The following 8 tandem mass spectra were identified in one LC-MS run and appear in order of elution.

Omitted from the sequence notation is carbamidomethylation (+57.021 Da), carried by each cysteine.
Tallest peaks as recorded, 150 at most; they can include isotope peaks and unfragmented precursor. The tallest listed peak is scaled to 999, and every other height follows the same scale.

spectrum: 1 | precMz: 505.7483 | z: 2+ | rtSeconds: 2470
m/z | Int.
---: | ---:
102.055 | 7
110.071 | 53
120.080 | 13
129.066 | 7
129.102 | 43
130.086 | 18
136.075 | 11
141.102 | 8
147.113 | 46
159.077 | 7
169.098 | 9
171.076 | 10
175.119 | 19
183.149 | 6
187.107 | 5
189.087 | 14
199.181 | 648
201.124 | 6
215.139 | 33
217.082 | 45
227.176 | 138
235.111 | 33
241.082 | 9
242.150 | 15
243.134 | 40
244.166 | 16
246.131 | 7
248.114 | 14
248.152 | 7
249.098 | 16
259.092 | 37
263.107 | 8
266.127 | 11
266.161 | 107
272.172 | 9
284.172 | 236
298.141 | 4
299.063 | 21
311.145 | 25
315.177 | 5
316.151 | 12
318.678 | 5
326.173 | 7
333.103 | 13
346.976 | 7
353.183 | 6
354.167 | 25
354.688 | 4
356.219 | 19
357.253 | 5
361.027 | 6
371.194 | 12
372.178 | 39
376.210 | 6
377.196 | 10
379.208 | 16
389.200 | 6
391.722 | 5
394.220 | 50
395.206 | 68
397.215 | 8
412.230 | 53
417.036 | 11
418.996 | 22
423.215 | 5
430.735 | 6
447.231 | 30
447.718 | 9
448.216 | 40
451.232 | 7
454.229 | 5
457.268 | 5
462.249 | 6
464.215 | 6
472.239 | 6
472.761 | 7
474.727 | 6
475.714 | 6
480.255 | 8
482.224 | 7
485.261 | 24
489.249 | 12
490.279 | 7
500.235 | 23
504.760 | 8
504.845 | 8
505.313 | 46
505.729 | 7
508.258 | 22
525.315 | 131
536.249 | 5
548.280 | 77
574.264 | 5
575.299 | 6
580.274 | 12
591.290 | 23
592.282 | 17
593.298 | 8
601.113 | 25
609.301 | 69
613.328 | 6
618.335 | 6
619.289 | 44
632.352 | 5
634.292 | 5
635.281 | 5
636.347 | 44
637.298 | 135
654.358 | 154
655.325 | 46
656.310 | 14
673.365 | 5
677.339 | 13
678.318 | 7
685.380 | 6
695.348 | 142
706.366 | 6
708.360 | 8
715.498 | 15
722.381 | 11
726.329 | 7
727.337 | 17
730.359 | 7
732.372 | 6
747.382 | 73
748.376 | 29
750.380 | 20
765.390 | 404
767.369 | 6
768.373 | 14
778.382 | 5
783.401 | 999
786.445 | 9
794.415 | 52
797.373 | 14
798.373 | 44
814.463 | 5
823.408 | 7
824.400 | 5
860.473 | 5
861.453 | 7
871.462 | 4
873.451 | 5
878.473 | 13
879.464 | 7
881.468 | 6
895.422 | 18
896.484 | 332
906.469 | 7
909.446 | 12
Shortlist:
#1 TDVFTGQSR, probability 90%
Precursor mass error: -0.8 ppm
Marked peaks: {"175.119": "y1", "447.231": "y4", "548.280": "y5", "695.348": "y6", "794.415": "y7", "909.446": "y8", "217.082": "b2", "316.151": "b3", "266.127": "y5-NH3^2", "677.339": "y6-H2O", "678.318": "y6-NH3", "389.200": "y7-NH3^2", "298.141": "b3-H2O", "189.087": "a2", "120.080": "Imm-F"}
Apparently also in the isolation window: LIEELQHK [z=2] - y1 147.113, b2 227.176, y2 284.172, b3 356.219, y3 412.230, b4 485.261, y4 525.315, y5 654.358, y6 783.401, y7 896.484

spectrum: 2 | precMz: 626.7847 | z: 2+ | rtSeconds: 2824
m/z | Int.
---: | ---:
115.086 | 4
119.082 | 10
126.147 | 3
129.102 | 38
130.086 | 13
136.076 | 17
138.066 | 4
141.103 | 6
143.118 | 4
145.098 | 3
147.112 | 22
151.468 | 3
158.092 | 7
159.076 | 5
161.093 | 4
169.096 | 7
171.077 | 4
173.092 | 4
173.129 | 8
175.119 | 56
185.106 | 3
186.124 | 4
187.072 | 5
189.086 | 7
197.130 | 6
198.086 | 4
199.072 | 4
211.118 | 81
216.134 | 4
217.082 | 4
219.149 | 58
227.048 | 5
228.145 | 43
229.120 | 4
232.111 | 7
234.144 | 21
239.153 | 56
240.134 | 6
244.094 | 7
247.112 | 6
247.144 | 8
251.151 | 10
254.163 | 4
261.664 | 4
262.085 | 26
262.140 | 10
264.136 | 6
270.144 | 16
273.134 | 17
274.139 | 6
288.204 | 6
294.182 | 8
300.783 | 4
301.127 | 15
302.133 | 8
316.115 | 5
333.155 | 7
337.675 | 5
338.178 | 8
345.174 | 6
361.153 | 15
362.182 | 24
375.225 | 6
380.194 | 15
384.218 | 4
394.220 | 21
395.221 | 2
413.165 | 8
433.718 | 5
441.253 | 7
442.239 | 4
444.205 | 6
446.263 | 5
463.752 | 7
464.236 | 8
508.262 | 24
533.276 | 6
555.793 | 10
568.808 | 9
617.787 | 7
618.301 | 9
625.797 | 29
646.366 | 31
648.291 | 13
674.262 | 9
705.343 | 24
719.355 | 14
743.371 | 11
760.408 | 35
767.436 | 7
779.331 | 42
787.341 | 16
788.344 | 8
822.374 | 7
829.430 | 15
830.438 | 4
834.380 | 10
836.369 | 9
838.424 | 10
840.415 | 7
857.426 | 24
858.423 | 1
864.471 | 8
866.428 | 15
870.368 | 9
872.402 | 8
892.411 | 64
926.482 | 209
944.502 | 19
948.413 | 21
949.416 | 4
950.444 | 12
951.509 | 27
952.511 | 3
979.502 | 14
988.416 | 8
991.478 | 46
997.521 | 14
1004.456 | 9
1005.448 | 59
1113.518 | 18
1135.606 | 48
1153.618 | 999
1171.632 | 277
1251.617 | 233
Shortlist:
#1 TCVLMQCNAR, probability 90%
Precursor mass error: +2.1 ppm
Marked peaks: {"175.119": "y1", "648.291": "y5", "779.331": "y6", "892.411": "y7", "991.478": "y8", "262.085": "b2", "361.153": "b3", "158.092": "y1-NH3", "228.145": "y2-H2O", "333.155": "a3"}

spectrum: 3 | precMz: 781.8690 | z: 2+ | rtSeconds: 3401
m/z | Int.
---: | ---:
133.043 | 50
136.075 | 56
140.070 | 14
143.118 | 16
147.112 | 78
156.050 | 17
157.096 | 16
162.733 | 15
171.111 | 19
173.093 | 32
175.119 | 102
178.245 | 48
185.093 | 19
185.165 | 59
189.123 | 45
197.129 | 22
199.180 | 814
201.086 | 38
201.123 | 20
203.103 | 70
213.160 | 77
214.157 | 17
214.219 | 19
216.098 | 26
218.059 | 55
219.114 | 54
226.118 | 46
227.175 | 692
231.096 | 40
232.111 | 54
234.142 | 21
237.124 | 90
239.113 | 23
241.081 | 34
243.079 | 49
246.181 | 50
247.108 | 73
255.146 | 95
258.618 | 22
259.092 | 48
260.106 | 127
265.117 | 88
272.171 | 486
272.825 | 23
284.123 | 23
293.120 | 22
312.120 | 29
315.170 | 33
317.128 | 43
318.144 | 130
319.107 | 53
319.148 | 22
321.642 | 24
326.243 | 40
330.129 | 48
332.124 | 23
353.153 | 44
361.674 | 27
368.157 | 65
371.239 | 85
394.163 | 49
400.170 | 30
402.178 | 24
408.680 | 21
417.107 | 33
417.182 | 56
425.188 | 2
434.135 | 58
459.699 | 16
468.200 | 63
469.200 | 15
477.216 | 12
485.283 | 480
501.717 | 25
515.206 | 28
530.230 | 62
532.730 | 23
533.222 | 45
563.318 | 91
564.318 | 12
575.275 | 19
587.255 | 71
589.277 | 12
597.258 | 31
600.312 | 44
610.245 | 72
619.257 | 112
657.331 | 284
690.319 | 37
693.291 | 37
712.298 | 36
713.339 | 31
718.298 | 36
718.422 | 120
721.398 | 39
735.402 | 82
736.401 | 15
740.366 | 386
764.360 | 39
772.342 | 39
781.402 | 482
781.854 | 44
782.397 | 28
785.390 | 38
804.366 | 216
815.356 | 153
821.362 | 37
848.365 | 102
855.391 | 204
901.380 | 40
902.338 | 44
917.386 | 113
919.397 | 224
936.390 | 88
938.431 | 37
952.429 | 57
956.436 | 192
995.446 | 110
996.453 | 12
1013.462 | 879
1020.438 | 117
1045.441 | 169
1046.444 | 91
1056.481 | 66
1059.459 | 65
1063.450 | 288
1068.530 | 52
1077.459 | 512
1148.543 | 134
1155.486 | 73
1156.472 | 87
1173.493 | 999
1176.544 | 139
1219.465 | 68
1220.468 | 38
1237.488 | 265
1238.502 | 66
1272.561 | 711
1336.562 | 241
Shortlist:
#1 LIVCGTDM(+15.99)GDNVPR, probability 99%
Precursor mass error: +0.4 ppm
Marked peaks: {"175.119": "y1", "272.171": "y2", "371.239": "y3", "485.283": "y4", "600.312": "y5", "657.331": "y6", "804.366": "y7", "919.397": "y8", "1020.438": "y9", "1077.459": "y10", "1237.488": "y11", "1336.562": "y12", "227.175": "b2", "326.243": "b3", "255.146": "y2-NH3", "740.366": "y7-CH4SO", "855.391": "y8-CH4SO", "901.380": "y8-H2O", "956.436": "y9-CH4SO", "501.717": "y9-H2O^2", "1013.462": "y10-CH4SO", "1059.459": "y10-H2O", "530.230": "y10-H2O^2", "1173.493": "y11-CH4SO", "610.245": "y11-H2O^2", "1272.561": "y12-CH4SO", "199.180": "a2", "317.128": "internal VCG", "319.107": "internal CGT", "434.135": "internal CGTD", "133.043": "Imm-C(cam)"}

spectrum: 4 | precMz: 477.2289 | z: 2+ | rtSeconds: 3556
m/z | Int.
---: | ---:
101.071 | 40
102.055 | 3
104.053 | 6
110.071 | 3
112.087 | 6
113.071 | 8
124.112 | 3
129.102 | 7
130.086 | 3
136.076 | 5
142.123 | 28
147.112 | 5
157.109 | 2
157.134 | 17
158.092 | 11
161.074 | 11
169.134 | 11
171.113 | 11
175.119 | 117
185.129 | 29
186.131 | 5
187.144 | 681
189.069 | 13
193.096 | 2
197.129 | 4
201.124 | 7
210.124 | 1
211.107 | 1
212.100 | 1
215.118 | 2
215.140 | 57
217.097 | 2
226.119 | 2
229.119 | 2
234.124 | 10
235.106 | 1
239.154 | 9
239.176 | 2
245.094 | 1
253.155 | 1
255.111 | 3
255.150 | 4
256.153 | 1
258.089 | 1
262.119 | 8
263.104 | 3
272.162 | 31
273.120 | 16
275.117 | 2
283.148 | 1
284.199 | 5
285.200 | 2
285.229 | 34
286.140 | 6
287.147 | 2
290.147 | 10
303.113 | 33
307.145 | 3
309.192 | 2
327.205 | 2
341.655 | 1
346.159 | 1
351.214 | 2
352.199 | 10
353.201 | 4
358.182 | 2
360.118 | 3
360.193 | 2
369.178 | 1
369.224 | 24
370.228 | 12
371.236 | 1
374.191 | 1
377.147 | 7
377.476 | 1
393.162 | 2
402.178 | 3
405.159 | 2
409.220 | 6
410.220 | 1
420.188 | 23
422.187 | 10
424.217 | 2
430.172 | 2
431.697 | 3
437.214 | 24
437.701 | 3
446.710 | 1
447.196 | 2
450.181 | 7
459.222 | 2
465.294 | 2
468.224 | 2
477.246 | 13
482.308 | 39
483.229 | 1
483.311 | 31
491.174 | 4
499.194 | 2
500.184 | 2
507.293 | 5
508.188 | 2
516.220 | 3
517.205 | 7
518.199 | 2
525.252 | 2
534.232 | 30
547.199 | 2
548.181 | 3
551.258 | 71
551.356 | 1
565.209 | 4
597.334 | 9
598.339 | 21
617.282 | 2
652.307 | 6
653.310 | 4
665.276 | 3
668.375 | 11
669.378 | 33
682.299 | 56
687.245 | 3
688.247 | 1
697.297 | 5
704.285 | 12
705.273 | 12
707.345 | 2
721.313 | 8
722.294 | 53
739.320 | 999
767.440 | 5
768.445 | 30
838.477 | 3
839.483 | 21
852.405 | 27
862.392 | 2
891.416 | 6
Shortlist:
#1 TIGMNFDR, probability 99%
Precursor mass error: -0.4 ppm
Marked peaks: {"175.119": "y1", "290.147": "y2", "437.214": "y3", "551.258": "y4", "682.299": "y5", "341.655": "y5^2", "739.320": "y6", "852.405": "y7", "215.140": "b2", "272.162": "b3", "157.109": "y1-H2O", "158.092": "y1-NH3", "273.120": "y2-NH3", "420.188": "y3-NH3", "534.232": "y4-NH3", "665.276": "y5-NH3", "721.313": "y6-H2O", "722.294": "y6-NH3", "197.129": "b2-H2O", "187.144": "a2", "468.224": "p-H2O^2", "161.074": "internal GM-CO", "171.113": "internal IG", "189.069": "internal GM", "234.124": "internal NF-CO", "235.106": "internal FD-CO", "262.119": "internal NF", "263.104": "internal FD", "303.113": "internal GMN", "377.147": "internal NFD", "393.162": "internal MNF", "450.181": "internal GMNF", "508.188": "internal MNFD", "104.053": "Imm-M", "112.087": "Imm-R-NH3"}

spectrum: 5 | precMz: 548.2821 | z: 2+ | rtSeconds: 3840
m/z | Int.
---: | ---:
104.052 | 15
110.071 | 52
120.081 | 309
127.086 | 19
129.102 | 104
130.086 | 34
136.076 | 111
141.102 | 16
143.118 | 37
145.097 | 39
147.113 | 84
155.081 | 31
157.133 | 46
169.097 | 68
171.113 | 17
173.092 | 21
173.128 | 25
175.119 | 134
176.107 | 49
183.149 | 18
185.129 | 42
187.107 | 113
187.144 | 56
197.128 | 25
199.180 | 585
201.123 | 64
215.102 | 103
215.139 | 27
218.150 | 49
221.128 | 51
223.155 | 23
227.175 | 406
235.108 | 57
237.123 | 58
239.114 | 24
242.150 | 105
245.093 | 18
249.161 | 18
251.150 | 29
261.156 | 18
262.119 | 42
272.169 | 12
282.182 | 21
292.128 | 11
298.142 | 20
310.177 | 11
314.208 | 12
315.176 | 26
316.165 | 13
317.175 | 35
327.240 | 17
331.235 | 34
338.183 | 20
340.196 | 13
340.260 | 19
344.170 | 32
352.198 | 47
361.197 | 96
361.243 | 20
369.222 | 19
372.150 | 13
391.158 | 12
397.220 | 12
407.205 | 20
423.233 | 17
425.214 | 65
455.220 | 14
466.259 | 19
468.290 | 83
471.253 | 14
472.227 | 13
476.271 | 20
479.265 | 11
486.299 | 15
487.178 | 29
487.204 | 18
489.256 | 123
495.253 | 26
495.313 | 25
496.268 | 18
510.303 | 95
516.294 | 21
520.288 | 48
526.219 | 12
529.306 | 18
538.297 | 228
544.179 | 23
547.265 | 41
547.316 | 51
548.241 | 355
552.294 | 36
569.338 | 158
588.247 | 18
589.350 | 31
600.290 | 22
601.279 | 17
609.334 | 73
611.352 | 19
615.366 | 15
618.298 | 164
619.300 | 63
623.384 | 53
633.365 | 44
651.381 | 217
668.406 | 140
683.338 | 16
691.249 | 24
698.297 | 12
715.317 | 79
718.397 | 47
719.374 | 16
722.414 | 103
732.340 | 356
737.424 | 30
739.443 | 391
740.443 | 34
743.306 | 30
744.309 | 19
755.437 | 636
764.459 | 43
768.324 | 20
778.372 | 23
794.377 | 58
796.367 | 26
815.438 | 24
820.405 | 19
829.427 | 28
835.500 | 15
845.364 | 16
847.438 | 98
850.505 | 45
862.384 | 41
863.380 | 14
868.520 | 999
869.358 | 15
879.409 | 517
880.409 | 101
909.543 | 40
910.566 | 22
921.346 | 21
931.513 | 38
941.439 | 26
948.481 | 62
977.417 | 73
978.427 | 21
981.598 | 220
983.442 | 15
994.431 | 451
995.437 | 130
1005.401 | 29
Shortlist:
#1 FTEELDITK, probability 90%
Precursor mass error: +0.1 ppm
Marked peaks: {"147.113": "y1", "361.243": "y3", "476.271": "y4", "589.350": "y5", "718.397": "y6", "847.438": "y7", "948.481": "y8", "129.102": "y1-H2O", "130.086": "y1-NH3", "829.427": "y7-H2O", "221.128": "a2", "120.081": "Imm-F"}
Apparently also in the isolation window: ILLSVTHIAK [z=2] - y2 218.150, b2 227.175, y3 331.235, b3 340.260, y4 468.290, y5 569.338, y6 668.406, y7 755.437, b7 764.459, y8 868.520

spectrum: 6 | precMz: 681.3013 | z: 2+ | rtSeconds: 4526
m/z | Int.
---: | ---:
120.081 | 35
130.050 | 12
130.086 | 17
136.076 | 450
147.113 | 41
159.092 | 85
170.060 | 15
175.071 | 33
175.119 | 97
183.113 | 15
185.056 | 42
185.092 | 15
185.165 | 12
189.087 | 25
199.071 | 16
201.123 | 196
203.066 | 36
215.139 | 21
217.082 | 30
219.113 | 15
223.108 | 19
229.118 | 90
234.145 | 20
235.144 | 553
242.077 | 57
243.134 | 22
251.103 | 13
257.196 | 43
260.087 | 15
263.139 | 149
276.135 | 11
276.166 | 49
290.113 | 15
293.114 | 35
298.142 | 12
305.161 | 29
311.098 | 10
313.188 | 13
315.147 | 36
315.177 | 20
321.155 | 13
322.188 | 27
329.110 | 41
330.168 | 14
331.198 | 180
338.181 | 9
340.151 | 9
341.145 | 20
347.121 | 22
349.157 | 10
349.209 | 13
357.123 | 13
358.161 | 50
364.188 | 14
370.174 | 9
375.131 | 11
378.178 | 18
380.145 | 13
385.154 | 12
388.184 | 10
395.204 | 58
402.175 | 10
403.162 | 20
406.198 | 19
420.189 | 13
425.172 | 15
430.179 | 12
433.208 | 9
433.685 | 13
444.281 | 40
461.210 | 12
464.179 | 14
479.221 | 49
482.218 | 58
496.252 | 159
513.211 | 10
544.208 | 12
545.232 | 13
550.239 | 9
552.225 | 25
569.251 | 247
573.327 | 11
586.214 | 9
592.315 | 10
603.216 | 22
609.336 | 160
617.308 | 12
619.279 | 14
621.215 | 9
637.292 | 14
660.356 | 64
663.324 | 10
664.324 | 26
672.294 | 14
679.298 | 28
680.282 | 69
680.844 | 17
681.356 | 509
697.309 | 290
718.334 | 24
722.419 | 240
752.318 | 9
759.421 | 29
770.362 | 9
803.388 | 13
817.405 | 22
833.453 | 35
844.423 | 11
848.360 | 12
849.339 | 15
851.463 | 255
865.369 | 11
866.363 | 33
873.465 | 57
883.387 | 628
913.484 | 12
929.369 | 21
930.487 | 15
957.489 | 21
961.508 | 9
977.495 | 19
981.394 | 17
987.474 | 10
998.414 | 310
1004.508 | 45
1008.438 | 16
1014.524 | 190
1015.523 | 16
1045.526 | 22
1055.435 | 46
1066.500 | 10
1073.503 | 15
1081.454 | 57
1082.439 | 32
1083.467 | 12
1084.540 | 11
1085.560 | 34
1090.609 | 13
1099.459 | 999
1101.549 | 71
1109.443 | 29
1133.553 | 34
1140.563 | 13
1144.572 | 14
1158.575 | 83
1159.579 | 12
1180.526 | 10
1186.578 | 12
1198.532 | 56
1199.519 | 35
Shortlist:
#1 YVTDWQSCFR, probability 99%
Precursor mass error: +0.8 ppm
Marked peaks: {"175.119": "y1", "322.188": "y2", "482.218": "y3", "569.251": "y4", "697.309": "y5", "349.157": "y5^2", "883.387": "y6", "998.414": "y7", "1099.459": "y8", "550.239": "y8^2", "1198.532": "y9", "263.139": "b2", "364.188": "b3", "305.161": "y2-NH3", "552.225": "y4-NH3", "679.298": "y5-H2O", "340.151": "y5-H2O^2", "865.369": "y6-H2O", "866.363": "y6-NH3", "433.685": "y6-NH3^2", "981.394": "y7-NH3", "1081.454": "y8-H2O", "1082.439": "y8-NH3", "1180.526": "y9-H2O", "235.144": "a2", "672.294": "p-H2O^2", "183.113": "internal VT-H2O", "189.087": "internal TD-CO", "199.071": "internal TD-H2O", "201.123": "internal VT", "217.082": "internal TD", "315.147": "internal WQ", "385.154": "internal TDW-H2O", "402.175": "internal WQS", "403.162": "internal TDW", "120.081": "Imm-F", "136.076": "Imm-Y", "159.092": "Imm-W"}
Apparently also in the isolation window: DLEMNVSELPSK [z=2] - y1 147.113, b2 229.118, y2 234.145, y3 331.198, b3 358.161, y4 444.281, y5 573.327, y6 660.356, y7 759.421, y8 873.465, y9 1004.508, y10 1133.553

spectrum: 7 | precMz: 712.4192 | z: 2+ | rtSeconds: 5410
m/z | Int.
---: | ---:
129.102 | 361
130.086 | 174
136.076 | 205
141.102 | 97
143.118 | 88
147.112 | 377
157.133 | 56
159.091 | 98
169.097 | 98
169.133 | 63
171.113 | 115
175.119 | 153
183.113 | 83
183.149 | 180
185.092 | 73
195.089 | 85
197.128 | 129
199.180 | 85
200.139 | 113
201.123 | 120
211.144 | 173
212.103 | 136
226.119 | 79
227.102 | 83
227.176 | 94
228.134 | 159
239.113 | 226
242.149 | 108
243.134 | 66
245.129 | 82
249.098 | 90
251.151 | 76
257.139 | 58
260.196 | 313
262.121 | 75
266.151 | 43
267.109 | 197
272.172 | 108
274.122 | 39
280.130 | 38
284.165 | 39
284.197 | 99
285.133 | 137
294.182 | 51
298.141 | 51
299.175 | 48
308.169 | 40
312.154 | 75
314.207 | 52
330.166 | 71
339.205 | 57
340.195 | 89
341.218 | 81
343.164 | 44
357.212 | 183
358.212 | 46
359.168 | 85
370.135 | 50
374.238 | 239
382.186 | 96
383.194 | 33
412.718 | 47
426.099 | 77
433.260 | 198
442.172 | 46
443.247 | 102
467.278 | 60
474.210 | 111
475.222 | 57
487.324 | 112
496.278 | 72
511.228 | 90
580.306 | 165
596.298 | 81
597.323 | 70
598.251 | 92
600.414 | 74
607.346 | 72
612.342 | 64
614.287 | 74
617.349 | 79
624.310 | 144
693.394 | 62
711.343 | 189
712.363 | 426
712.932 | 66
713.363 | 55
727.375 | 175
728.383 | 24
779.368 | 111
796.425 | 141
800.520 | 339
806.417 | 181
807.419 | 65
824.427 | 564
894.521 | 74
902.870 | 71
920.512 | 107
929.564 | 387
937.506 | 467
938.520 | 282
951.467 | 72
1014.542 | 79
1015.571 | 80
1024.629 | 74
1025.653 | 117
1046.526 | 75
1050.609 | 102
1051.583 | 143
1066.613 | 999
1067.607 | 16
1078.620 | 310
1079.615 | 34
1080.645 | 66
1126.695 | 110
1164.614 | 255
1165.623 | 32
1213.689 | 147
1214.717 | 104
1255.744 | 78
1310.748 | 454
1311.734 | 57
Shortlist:
#1 LPFHESLLLNLK, probability 99%
Precursor mass error: +0.3 ppm
Marked peaks: {"147.112": "y1", "260.196": "y2", "374.238": "y3", "487.324": "y4", "600.414": "y5", "800.520": "y7", "929.564": "y8", "1066.613": "y9", "1213.689": "y10", "607.346": "y10^2", "1310.748": "y11", "211.144": "b2", "624.310": "b5", "824.427": "b7", "412.718": "b7^2", "937.506": "b8", "1050.609": "b9", "129.102": "y1-H2O", "130.086": "y1-NH3", "357.212": "y3-NH3", "340.195": "b3-H2O", "806.417": "b7-H2O", "183.149": "a2", "183.113": "internal SL-H2O", "199.180": "internal LL-CO", "200.139": "internal LN-CO", "201.123": "internal SL", "227.176": "internal LL", "228.134": "internal LN", "239.113": "internal HE-CO", "245.129": "internal PF", "249.098": "internal HE-H2O", "257.139": "internal FH-CO", "267.109": "internal HE", "285.133": "internal FH", "312.154": "internal ESL-H2O", "314.207": "internal SLL", "330.166": "internal ESL", "341.218": "internal LLN", "382.186": "internal PFH", "443.247": "internal ESLL", "511.228": "internal PFHE", "711.343": "internal PFHESL", "358.212": "y3-NH3 M+1", "807.419": "b7-H2O M+1", "1067.607": "y9 M+1"}

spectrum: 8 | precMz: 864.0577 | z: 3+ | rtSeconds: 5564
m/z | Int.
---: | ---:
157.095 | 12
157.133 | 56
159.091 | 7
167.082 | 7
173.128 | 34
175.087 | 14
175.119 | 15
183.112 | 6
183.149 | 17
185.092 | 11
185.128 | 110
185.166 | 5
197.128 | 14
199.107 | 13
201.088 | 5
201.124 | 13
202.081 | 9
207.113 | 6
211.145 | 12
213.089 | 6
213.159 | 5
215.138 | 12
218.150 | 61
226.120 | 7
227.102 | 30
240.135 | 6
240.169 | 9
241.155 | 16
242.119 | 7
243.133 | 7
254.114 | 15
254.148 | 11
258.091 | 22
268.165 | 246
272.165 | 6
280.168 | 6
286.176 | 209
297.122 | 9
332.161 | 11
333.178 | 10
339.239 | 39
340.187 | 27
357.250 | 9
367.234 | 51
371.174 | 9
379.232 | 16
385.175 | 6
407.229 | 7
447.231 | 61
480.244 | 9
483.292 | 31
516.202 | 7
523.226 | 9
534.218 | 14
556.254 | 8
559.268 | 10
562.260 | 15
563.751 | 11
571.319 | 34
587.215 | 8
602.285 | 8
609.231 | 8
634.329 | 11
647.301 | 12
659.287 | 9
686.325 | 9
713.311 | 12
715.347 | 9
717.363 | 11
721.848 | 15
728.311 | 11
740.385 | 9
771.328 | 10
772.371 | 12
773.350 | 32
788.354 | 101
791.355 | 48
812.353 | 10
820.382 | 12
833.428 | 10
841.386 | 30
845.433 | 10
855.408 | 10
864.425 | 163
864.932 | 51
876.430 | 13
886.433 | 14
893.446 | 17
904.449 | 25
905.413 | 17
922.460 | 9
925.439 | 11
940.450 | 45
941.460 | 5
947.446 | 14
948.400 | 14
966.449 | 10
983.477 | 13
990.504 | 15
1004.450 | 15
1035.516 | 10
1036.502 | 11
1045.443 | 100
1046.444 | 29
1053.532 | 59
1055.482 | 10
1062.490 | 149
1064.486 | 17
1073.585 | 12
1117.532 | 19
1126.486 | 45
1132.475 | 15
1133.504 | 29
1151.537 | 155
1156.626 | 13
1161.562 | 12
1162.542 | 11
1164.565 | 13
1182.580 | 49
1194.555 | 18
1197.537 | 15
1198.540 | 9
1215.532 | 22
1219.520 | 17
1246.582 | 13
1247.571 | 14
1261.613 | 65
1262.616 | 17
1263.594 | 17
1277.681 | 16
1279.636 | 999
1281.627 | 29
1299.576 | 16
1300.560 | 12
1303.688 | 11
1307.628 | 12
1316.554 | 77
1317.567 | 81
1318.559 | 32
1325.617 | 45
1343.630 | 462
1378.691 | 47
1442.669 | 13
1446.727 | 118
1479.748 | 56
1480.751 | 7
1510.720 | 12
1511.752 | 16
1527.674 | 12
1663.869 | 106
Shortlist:
#1 SPFSDLSGICPLPSSPCPEDASNR, probability 90%
Precursor mass error: +1.4 ppm
Marked peaks: {"175.119": "y1", "447.231": "y4", "562.260": "y5", "788.354": "y7", "948.400": "y8", "1045.443": "y9", "523.226": "y9^2", "1132.475": "y10", "1219.520": "y11", "1316.554": "y12", "185.092": "b2", "332.161": "b3", "534.218": "b5", "647.301": "b6", "791.355": "b8", "904.449": "b9", "1064.486": "b10", "771.328": "y7-NH3", "1194.555": "y22-H2O^2", "167.082": "b2-H2O", "516.202": "b5-H2O", "773.350": "b8-H2O", "886.433": "b9-H2O", "157.095": "a2", "1046.444": "y9 M+1", "1317.567": "y12 M+1"}

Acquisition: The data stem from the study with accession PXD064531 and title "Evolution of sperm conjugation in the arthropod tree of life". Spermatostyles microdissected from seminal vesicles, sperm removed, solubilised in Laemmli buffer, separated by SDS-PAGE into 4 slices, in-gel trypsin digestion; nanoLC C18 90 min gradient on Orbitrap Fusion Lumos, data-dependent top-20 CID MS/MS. Conditions of this sample: organism: Cuerna striata; material: spermatostyles (pooled from several males); extract: SDS-PAGE gel slice, in-gel tryptic digest; fraction: gel slice 2. Proteins were proteolysed with trypsin. Instrument used: Orbitrap Fusion Lumos.